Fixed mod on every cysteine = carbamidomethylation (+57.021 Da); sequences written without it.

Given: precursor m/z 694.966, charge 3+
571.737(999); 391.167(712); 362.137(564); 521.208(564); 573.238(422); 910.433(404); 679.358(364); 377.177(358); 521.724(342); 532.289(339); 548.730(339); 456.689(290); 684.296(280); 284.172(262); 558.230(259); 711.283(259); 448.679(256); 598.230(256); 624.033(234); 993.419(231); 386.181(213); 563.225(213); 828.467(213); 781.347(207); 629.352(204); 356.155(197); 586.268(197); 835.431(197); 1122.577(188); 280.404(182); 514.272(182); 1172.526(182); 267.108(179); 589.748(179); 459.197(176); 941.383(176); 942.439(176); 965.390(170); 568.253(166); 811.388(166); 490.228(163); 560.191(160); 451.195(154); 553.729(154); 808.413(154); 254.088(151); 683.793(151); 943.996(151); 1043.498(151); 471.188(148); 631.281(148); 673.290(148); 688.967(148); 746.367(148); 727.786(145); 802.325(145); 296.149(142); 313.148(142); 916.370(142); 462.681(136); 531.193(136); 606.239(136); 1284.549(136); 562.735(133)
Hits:
1. PSQMEHAMETMMFTFHK [firm]
Mods: none
Chemical formula: C90H135N23O26S4
Monoisotopic mass: 2081.8831 Da
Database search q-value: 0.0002
Measured neutral mass: 2081.876 Da
Order not shown by the fragments: S2-Q3, M4-E5, H6-A7, T14-F15, H16-K17
Assigned peaks: b10 2+ 571.737, b7 2+ 391.167, internal MET 362.137, b9 2+ 521.208, b5 573.238, y5 679.358, y4 532.289, b8 2+ 456.689, y2 284.172, y16 2+ 993.419, internal TFH 386.181, b10-NH3 2+ 563.225, y9 2+ 586.268, y4-H2O 514.272, y15-NH3 2+ 941.383, precursor-H2O 3+ 688.967, b3 313.148, y10-H2O 1284.549, b10-H2O 2+ 562.735

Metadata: Taxon: Ovis aries. Proteomic profiling of biodegradable small-diameter tissue-engineered vascular grafts explanted from the sheep carotid artery after long-term implantation, to find molecular signatures of graft remodelling or failure. Grafts are compared with intact contralateral carotid arteries from the same animals. Proteolysis: trypsin. Analysis was carried out on timsTOF Pro.